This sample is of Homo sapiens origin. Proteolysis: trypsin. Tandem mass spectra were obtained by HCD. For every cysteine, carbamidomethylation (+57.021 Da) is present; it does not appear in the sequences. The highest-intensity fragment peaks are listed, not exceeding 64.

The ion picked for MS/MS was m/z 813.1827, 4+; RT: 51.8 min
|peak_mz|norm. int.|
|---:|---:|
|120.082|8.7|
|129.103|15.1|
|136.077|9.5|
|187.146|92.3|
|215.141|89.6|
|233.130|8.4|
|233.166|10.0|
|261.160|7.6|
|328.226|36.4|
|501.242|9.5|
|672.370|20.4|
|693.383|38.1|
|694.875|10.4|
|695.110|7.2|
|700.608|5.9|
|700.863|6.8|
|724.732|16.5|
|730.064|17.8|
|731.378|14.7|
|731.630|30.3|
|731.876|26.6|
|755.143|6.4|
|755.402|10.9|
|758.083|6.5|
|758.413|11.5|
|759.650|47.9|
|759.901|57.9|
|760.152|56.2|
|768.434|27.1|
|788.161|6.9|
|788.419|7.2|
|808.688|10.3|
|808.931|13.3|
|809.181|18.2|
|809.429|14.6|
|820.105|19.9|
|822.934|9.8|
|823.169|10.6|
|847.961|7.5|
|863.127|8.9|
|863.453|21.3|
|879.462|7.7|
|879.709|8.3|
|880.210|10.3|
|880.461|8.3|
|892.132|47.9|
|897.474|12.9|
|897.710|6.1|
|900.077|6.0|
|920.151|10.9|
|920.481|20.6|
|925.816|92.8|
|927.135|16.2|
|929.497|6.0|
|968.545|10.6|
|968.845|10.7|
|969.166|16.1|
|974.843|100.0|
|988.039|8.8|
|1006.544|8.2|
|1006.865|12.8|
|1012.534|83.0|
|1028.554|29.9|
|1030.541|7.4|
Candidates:
#1 TLLFTSEGEKEKRMVDNFRPLQPLMNR: high
Mods: none; Formula: C142H233N41O42S2; Mass error: +6.7 ppm; Intensity explained: 70%; Protein: Carbonic anhydrase 5B, mitochondrial (CA5B, Q9Y2D0); Species: Homo sapiens; Measured neutral mass: 3248.702 Da
Fragment annotation: y8 at 968.545; y11++ at 693.383; y16+++ at 672.370; y18+++ at 758.083; y20+++ at 820.105; y21+++ at 863.127; y22+++ at 892.132; y23+++ at 925.816; y24+++ at 974.843; y24++++ at 731.378; y25+++ at 1012.534; y25++++ at 759.650; b2 at 215.141; b3 at 328.226; a2 at 187.146; prec-H2O++++ at 808.688; prec-NH3++++ at 808.931; int(LF-CO) at 233.166; int(LF) at 261.160; Imm-F at 120.082; y24++++ 13C at 731.630; y24++++ 13C2 at 731.876; y18+++ 13C at 758.413; y25++++ 13C at 759.901; y25++++ 13C2 at 760.152; prec-NH3++++ 13C at 809.181; prec-NH3++++ 13C2 at 809.429